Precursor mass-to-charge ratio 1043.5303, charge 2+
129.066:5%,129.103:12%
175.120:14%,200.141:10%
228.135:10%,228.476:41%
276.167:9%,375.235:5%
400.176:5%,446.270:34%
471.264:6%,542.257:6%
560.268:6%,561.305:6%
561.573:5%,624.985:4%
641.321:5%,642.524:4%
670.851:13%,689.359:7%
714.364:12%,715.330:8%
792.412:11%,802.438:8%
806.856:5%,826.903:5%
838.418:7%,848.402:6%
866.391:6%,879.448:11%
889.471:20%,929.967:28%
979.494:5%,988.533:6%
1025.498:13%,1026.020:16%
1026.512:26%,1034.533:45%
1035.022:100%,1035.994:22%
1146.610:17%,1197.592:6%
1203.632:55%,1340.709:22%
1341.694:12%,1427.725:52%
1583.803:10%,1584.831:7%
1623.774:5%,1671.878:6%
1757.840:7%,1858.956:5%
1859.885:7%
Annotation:
y1 175.120
a2 200.141
b2 228.135
y2 276.167
y3 375.235
y4 446.270
b6-H2O 542.257
b6 560.268
y5 561.305
b7-H2O 641.321
y13++ 670.851
y6 689.359
y14++ 714.364
y16++ 792.412
y7 802.438
b9-NH3 866.391
y18++ 879.448
y8 889.471
y19++ 929.967
y20++ 979.494
y9 988.533
precursor-H2O++ 1034.533
precursor-NH3++ 1035.022
y11 1146.610
b13 1197.592
y12 1203.632
y13 1340.709
y14 1427.725
y16 1583.803
b17-NH3 1623.774
y19 1858.956
Ranking:
  QVTSSGVSHGGTVSLQDAVTR: almost certain, 99%
Modified residues: none
Formula: C85H144N28O33
Monoisotopic mass: 2085.0451 Da
Precursor mass error: +0.5 ppm
Explained intensity: 70%
Backbone bonds with an ion: 18 of 20
Organism: Homo sapiens
Observed mass: 2085.046 Da
Order taken from the database: G11-T12

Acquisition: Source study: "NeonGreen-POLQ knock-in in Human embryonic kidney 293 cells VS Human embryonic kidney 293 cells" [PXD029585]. Species sampled: Homo sapiens. Sample conditions: strain: HEK-293T; material: nuclear extract; extract: mNeonGreen-Trap immunoprecipitation. The digest was prepared with trypsin. The instrument was Orbitrap Exploris 480, and the fragmentation method was HCD.